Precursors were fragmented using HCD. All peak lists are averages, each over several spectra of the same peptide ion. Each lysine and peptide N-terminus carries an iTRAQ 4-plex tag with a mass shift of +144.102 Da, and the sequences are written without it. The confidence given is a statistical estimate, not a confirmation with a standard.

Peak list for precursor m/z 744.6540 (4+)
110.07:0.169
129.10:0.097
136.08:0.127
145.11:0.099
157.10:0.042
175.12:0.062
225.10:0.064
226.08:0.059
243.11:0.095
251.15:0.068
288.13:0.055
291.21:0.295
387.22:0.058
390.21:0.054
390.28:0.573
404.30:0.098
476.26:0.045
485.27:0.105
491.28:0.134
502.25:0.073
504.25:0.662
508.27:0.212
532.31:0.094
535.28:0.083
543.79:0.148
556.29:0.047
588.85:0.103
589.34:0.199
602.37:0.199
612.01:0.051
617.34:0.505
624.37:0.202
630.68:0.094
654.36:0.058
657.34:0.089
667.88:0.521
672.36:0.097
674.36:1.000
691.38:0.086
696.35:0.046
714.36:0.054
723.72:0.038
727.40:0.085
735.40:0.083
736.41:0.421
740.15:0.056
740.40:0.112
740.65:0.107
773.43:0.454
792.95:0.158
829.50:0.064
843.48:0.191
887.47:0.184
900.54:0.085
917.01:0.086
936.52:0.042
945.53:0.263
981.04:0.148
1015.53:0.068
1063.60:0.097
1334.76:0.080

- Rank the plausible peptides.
  GSTNLGVNQAGFTLHSAIYAARPDVK (0.99)

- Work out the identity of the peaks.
  110.07,immonium H
129.10,int. GV-CO
136.08,immonium Y
145.11,whole tag
157.10,int. GV
225.10,int. HS
243.11,int. NQ
251.15,int. LH
291.21,y1
390.21,b3
390.28,y2
476.26,a4
491.28,y12+++
504.25,b4
532.31,y8++
588.85,y9++
589.34,a5
602.37,y4
617.34,b5
624.37,y10++
630.68,y16+++
654.36,y17+++
657.34,b6-NH3
667.88,y11++
674.36,b6
727.40,y12-H2O++
736.41,y12++
740.15,precursor-H2O++++
740.40,precursor-NH3++++
740.65,precursor-NH3++++ isotope
773.43,b7
792.95,y13++
829.50,y6
843.48,y14++
887.47,b8
900.54,y7
917.01,y15++
936.52,y16-H2O++
945.53,y16++
981.04,y17++
1015.53,b9
1063.60,y8
1334.76,y11

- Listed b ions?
  b3, b4, b5, b6, b7, b8 and b9.

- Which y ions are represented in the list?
  y1, y2, y4, y6, y7, y8, y9, y10, y11, y12, y13, y14, y15, y16 and y17.